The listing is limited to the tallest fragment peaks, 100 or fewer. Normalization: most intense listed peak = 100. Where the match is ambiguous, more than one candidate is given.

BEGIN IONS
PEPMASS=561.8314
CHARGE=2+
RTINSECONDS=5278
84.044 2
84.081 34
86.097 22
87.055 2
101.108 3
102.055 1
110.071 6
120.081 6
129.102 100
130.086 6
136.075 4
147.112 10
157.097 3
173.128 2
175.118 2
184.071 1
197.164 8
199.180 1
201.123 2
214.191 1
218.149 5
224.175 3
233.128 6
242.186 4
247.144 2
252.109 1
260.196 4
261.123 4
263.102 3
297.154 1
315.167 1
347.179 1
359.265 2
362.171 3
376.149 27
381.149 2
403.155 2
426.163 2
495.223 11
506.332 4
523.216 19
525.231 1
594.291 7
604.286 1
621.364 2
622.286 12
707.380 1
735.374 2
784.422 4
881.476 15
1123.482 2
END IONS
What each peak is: 147.112 y1 +K, 260.196 y2 +I, 359.265 y3 +V, 506.332 y4 +F, 621.364 y5 +D, 784.422 y6 +Y, 881.476 y7 +P, 242.186 b2 +KI, 129.102 y1-H2O, 130.086 y1-NH3, 224.175 b2-H2O, 101.108 a1, 214.191 a2, 362.171 DFV internal, 376.149 PYD internal, 426.163 YDF internal, 523.216 PYDF internal, 525.231 YDFV internal, 622.286 PYDFV internal, 735.374 PYDFVI internal, 84.081 immonium K-NH3, 86.097 immonium L/I, 120.081 immonium F, 136.075 immonium Y
Assignment: KIPYDFVIK, confident, 99%
Formula: C56H87N11O13
Calculated monoisotopic mass: 1121.6485 Da
Intensity explained: 78%
Bonds covered: 7 of 8
Organism: Schistosoma mansoni

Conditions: Species of origin: Schistosoma mansoni. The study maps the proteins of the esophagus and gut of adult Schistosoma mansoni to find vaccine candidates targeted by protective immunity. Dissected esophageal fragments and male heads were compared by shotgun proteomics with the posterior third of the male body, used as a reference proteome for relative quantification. Sample conditions: material: male head; time: adult, 45 days after mouse infection; sex: male. The protease here was trypsin.